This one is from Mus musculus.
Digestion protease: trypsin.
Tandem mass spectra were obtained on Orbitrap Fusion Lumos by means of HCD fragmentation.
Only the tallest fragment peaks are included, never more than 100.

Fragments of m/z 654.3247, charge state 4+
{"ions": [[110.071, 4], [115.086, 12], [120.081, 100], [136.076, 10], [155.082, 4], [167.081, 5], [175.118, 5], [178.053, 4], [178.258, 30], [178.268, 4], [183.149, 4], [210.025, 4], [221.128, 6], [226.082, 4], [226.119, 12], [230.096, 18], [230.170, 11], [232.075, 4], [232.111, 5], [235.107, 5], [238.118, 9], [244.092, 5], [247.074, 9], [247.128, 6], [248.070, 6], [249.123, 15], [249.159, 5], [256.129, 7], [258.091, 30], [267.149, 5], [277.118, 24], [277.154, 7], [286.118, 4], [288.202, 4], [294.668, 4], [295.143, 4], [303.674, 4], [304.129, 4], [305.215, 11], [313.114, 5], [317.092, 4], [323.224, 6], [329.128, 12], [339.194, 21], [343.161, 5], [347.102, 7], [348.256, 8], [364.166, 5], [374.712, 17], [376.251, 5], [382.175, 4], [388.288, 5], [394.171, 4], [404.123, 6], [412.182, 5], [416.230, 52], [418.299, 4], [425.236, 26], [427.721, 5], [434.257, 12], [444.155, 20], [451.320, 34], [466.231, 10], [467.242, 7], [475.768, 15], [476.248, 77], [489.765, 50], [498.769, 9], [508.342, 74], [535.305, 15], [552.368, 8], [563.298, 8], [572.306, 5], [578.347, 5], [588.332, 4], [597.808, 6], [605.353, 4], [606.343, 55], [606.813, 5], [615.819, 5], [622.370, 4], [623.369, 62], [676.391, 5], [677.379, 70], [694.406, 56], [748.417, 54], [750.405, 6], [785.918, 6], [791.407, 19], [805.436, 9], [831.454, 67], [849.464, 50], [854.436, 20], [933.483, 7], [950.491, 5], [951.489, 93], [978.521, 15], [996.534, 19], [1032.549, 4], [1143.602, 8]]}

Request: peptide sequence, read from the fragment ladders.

The 4+ precursor ion, m/z 654.3247, has neutral mass 2613.270 Da.

y ladder from the C-terminus, baseline water + proton = 19.018:
y1 451.320: +432.302 = K(+304.21)
y2 508.342: +57.022 = G
y3 623.369: +115.027 = D
y4 694.406: +71.037 = A
y5 854.436: +160.030 = C(+57.02)
y6 951.489: +97.053 = P
Gap from the last y ion to MH+: 1662.79 = unidentified residues

b-ion ladder, read starting at the N-terminus, from a single proton (1.007):
b1 434.257: +433.250 = E with the terminal +304.21
b2 535.305: +101.048 = T
b3 606.343: +71.038 = A
b4 677.379: +71.036 = A
b5 748.417: +71.038 = A
b6 849.464: +101.047 = T
b7 996.534: +147.070 = F
b8 1143.602: +147.068 = F

From b 1143.602, y 951.489 and the neutral mass: 520.19 = unidentified residues

Result: [TMTpro]-ETAAATFF{520.19}PC[Carbamidomethyl]ADGK[TMTpro], incomplete where a mass is shown.

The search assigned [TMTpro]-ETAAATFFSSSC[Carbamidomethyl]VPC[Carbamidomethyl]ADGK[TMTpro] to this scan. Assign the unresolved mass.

Gap 520.19 -> SSSC[Carbamidomethyl]V (520.195)
Its calculated mass is 2613.270 Da, and the precursor gives 2613.270.

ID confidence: confident, 99%
Fragment ions:
451.32  y1 +K[TMTpro]
508.34  y2 +G
623.37  y3 +D
694.41  y4 +A
854.44  y5 +C[Carbamidomethyl]
427.72  y5++
951.49  y6 +P
476.25  y6++
434.26  b1 +[TMTpro]-E
535.31  b2 +T
606.34  b3 +A
677.38  b4 +A
748.42  b5 +A
849.46  b6 +T
996.53  b7 +F
1143.60  b8 +F
605.35  y3-H2O
303.67  y3-NH3++
676.39  y4-H2O
339.19  y4-NH3++
933.48  y6-H2O
467.24  y6-H2O++
1032.55  y7-H2O
588.33  b3-H2O
831.45  b6-H2O
978.52  b7-H2O
578.35  a3
221.13  TF-CO internal
230.10  PC[Carbamidomethyl]-CO internal
232.08  C[Carbamidomethyl]A internal
235.11  FS internal
244.09  ADG internal
248.07  SC[Carbamidomethyl] internal
249.12  TF internal
258.09  PC[Carbamidomethyl] internal
267.15  FF-CO internal
295.14  FF internal
329.13  PC[Carbamidomethyl]A internal
347.10  C[Carbamidomethyl]AD internal
364.17  FFS-H2O internal
382.18  FFS internal
404.12  C[Carbamidomethyl]ADG internal
444.16  PC[Carbamidomethyl]AD internal
120.08  imm(F)
305.22  intact tag